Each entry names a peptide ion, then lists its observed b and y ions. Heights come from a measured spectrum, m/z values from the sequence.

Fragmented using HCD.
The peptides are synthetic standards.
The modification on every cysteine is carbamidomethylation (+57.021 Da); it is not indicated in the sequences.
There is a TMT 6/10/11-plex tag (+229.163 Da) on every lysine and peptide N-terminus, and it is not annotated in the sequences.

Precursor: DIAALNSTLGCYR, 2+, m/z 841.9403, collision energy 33
175.119	29	y1
345.197	100	b1
458.281	54	b2
529.318	67	b3
555.234	8	y4
600.355	50	b4
668.318	8	y5
669.845	12	y12(2+)
713.440	33	b5
827.482	25	b6
856.398	17	y7
914.514	8	b7
970.441	29	y8
1015.562	17	b8
1083.525	29	y9
1128.646	8	b9
1154.562	25	y10
1185.668	8	b10
1225.599	42	y11
1338.683	38	y12

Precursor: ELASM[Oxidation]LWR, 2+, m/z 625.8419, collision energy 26
175.119	100	y1
359.213	67	b1
361.198	15	y2
472.297	42	b2
474.282	9	y3
543.334	34	b3
630.366	22	b4
708.350	12	y5
777.401	47	b5
779.387	21	y6
890.485	76	b6
892.471	38	y7
1076.565	34	b7

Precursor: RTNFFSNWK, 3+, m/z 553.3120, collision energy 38
193.639	5	b1(2+)
244.163	2	b2(2+)
301.185	14	b3(2+)
374.719	16	b4(2+)
376.276	100	y1
386.271	9	b1
448.253	19	b5(2+)
487.319	4	b2
491.769	17	b6(2+)
548.790	28	b7(2+)
562.355	64	y2
601.362	9	b3
641.830	4	b8(2+)
676.398	31	y3
748.430	10	b4
763.430	43	y4
895.499	3	b5
910.498	7	y5
982.531	5	b6
1096.574	12	b7

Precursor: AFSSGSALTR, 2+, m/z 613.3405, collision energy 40
175.119	100	y1
276.167	10	y2
301.207	56	b1
302.674	1	y6(2+)
389.251	5	y3
448.276	23	b2
460.288	6	y4
535.308	17	b3
547.320	4	y5
622.340	12	b4
679.361	23	b5
691.373	17	y7
766.393	60	b6
778.405	34	y8
837.430	96	b7
925.474	56	y9
950.514	34	b8
1051.562	27	b9

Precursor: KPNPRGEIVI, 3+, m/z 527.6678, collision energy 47
132.102	35	y1
231.170	29	y2
294.218	49	b1(2+)
342.744	3	b2(2+)
399.766	87	b3(2+)
448.292	8	b4(2+)
526.342	19	b5(2+)
554.853	10	b6(2+)
587.428	40	b1
619.375	100	b7(2+)
675.917	7	b8(2+)
783.472	10	y7
798.524	9	b3
897.515	5	y8
994.568	31	y9

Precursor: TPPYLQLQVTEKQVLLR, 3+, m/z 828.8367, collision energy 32
175.119	47	y1
288.203	7	y2
331.218	90	b1
401.287	9	y3
428.271	3	b2
493.340	14	y6(2+)
500.355	5	y4
557.861	2	y7(2+)
608.385	7	y8(2+)
628.414	7	y5
657.919	7	y9(2+)
688.387	48	b4
721.948	9	y10(2+)
778.490	19	y11(2+)
801.471	28	b5
842.520	15	y12(2+)
899.062	14	y13(2+)
929.048	2	b12(2+)
929.529	27	b6
980.593	14	y14(2+)
985.672	12	y6
993.077	6	b13(2+)
1029.120	30	y15(2+)
1042.613	15	b7
1077.646	100	y16(2+)
1099.153	5	b15(2+)
1114.715	8	y7
1155.696	14	b16(2+)
1170.672	6	b8
1215.762	33	y8
1269.740	5	b9
1314.831	22	y9
1442.889	23	y10
1499.831	10	b11
1555.973	16	y11
1684.032	13	y12
1797.116	3	y13
1960.179	2	y14

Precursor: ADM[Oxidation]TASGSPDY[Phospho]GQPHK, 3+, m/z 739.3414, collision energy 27
257.171	5	y2(2+)
305.697	100	y3(2+)
369.727	5	y4(2+)
376.276	19	y1
398.237	12	y5(2+)
416.234	15	b2
513.335	13	y2
519.752	56	y6(2+)
610.387	85	y3
625.792	76	y8(2+)
669.308	8	y9(2+)
697.819	11	y10(2+)
735.354	17	b5
795.467	6	y5
822.386	8	b6
879.408	9	b7
900.895	9	y14(2+)
920.874	10	b15(2+)
966.440	50	b8
1178.520	18	b10
1606.629	20	b13

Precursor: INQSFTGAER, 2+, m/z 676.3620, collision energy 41
175.119	100	y1
304.162	6	y2
343.254	35	b1
375.199	4	y3
432.220	17	y4
457.297	31	b2
533.268	11	y5
585.356	36	b3
672.388	46	b4
680.336	11	y6
767.368	18	y7
819.456	18	b5
895.427	10	y8
920.504	8	b6
977.525	19	b7
1009.470	36	y9
1048.562	8	b8

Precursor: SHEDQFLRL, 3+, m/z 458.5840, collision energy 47
132.102	2	y1
227.634	30	b2(2+)
288.203	43	y2
292.156	10	b3(2+)
317.202	100	b1
349.669	22	b4(2+)
401.287	17	y3
413.698	3	b5(2+)
454.261	51	b2
548.355	9	y4
583.304	4	b3
676.414	5	y5
698.331	7	b4
791.441	2	y6

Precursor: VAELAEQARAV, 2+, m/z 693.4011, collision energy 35
189.123	14	y2
329.239	88	b1
400.276	32	b2
416.262	15	y4
529.318	74	b3
544.320	41	y5
599.343	100	b9(2+)
642.402	49	b4
713.440	57	b5
744.400	20	y7
842.482	57	b6
857.484	37	y8
970.541	21	b7
986.527	13	y9
1041.578	12	b8
1057.564	85	y10

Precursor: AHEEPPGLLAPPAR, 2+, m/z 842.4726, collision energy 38
175.119	15	y1
301.207	46	b1
343.209	5	y3
438.266	34	b2
440.262	38	y4
474.243	10	b7(2+)
494.801	6	y10(2+)
511.299	11	y5
530.785	5	b8(2+)
567.309	41	b3
587.327	3	b9(2+)
624.383	6	y6
692.373	2	y13(2+)
696.351	59	b4
737.467	3	y7
793.404	5	b5
794.488	4	y8
891.541	14	y9
947.478	4	b7
988.594	100	y10
1060.562	7	b8
1117.636	16	y11
1173.646	6	b9
1244.684	7	b10
1246.679	12	y12
1383.738	12	y13